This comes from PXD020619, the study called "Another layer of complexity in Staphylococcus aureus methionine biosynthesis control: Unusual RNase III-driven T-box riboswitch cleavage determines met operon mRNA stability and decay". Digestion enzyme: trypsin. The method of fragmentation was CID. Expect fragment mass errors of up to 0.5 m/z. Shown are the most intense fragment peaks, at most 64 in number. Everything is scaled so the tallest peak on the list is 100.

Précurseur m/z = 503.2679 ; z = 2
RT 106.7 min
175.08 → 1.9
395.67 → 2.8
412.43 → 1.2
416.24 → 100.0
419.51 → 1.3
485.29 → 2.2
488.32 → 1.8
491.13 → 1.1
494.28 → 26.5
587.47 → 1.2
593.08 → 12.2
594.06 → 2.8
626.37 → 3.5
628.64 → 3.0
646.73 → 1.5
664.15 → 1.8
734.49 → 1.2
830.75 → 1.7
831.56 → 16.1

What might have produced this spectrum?
SSPFVWFK(+8), secure

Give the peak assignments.
y6(2+): 416.24
y3: 488.32
precursor-H2O(2+): 494.28
y6: 831.56